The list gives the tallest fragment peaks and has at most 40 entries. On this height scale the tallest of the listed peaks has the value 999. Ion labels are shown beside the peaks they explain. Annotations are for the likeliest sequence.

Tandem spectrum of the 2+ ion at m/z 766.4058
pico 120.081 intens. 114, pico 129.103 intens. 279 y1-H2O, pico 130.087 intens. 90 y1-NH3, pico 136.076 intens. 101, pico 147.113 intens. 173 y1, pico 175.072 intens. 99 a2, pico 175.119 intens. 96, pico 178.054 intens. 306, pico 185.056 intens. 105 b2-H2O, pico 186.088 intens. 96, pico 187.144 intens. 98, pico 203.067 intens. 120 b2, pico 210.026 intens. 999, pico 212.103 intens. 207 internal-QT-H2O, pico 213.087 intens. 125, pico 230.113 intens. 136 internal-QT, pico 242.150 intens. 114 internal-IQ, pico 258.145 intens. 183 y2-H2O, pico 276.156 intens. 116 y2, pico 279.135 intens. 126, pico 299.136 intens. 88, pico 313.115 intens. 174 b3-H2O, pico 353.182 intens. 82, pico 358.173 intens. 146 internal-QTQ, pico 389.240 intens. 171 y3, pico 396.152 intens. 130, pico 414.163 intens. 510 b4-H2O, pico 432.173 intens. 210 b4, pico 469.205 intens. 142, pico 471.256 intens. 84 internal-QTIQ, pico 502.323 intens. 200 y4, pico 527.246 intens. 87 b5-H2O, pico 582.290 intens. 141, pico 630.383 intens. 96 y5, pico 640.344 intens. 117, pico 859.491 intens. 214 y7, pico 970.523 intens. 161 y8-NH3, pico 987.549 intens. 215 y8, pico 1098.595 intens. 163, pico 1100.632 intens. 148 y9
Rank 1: DSQTIQTQQLLEK
Confidence in the match: 0.99
Next best: none close
Formula: C64H110N18O25 | Calculated mass: 1530.7890 Da | Explained intensity: 58% | Bond coverage: 9 of 12 | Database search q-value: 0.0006 | Neutral mass: 1530.797 Da

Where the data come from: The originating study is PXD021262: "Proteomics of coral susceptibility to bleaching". Protein digestion was performed with trypsin. The spectra come from Q Exactive, and fragmentation was by HCD.